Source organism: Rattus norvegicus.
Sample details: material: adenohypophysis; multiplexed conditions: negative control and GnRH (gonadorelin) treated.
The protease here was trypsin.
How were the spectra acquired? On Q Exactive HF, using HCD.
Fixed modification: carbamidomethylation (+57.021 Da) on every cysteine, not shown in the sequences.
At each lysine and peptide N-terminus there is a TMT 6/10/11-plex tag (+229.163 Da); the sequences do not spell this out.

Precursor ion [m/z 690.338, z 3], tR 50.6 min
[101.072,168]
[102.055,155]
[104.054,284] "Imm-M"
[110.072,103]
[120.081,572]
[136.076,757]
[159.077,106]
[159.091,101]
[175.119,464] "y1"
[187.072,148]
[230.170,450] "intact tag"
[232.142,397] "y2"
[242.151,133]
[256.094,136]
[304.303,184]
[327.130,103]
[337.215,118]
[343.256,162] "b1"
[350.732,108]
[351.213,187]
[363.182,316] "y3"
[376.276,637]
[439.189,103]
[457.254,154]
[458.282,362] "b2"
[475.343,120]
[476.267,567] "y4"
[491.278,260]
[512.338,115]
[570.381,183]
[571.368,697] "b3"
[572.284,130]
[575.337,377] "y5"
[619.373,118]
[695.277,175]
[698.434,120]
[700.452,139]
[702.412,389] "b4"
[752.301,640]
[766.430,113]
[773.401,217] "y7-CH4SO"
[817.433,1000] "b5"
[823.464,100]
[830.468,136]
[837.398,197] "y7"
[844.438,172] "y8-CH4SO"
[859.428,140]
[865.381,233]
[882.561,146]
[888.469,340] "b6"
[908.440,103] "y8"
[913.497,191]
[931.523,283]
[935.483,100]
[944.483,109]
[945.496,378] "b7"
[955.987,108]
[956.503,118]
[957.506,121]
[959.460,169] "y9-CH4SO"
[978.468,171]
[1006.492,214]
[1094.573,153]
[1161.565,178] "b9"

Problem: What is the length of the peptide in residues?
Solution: The peptide has 17 residues.

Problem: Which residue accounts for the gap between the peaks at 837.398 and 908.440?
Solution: The separation is 71.042, consistent with alanine (A) at residue mass 71.037.

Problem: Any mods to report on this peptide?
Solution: Yes, this peptide carries oxidation on M11.

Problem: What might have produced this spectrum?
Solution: LDLMDAGTDAM[+15.9949]DVLMGR (almost certain, 99%)